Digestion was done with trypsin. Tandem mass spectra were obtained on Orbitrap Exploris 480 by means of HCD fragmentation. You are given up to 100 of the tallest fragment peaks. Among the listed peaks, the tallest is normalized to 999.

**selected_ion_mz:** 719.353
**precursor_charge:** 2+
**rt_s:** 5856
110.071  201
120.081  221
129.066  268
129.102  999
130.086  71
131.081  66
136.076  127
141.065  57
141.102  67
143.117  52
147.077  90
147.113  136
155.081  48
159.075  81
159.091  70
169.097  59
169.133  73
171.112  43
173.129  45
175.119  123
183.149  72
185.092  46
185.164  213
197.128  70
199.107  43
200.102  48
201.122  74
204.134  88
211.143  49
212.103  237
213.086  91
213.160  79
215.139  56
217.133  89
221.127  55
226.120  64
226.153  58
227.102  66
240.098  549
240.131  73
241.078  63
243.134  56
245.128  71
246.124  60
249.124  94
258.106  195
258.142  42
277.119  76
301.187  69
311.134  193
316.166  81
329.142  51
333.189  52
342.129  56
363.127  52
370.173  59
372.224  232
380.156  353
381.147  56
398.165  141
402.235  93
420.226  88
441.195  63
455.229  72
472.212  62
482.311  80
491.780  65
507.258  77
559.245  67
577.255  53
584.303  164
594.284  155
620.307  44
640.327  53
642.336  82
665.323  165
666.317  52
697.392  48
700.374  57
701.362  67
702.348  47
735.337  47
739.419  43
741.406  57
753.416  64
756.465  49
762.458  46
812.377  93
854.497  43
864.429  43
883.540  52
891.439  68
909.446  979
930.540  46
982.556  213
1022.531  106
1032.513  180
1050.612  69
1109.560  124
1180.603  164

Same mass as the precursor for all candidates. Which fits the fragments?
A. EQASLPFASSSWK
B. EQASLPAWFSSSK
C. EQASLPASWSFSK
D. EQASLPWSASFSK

It's A: EQASLPFASSSWK.

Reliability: almost certain
Explained peaks:
147.113  y1
333.189  y2
420.226  y3
507.258  y4
594.284  y5
665.323  y6
909.446  y8
455.229  y8²⁺
1022.531  y9
1109.560  y10
1180.603  y11
258.106  b2
329.142  b3
129.102  y1-H2O
130.086  y1-NH3
316.166  y2-NH3
577.255  y5-NH3
891.439  y8-H2O
240.098  b2-H2O
241.078  b2-NH3
311.134  b3-H2O
398.165  b4-H2O
120.081  immonium F
159.091  immonium W